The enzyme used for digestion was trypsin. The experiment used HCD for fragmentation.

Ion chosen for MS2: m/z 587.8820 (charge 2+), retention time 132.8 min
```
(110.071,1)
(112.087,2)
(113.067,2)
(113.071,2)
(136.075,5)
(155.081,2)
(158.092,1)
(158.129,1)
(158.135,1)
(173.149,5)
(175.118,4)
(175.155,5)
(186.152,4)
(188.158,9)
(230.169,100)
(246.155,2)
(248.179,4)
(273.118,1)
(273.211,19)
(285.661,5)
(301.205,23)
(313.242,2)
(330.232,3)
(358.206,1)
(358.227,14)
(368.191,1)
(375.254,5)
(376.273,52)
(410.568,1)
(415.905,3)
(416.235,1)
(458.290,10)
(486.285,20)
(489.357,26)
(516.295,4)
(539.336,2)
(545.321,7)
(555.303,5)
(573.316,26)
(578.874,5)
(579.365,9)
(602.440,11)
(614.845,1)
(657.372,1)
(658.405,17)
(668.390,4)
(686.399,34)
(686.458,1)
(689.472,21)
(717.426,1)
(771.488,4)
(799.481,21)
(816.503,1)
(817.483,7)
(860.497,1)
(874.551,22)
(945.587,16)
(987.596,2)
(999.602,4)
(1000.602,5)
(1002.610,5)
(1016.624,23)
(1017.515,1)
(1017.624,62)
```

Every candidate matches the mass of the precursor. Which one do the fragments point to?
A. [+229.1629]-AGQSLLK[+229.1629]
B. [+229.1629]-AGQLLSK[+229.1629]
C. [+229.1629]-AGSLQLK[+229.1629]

Choice A ([+229.1629]-AGQSLLK[+229.1629]). The b and y ion matches total 11 for A, 7 for B and 7 for C.

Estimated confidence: 99%
Peak annotations:
tag ion: 230.169
y1: 376.273
b5: 686.399
b4: 573.316
y2: 489.357
b1: 301.205
y6: 874.551
y4: 689.472
b6: 799.481
b3: 486.285
a1: 273.211
a5: 658.405
b2: 358.227
y3: 602.440
a3: 458.290
p-NH3(2+): 579.365
a4: 545.321
b4-H2O: 555.303
p-H2O(2+): 578.874
a6: 771.488
b5-H2O: 668.390
a2: 330.232
internal GQS: 273.118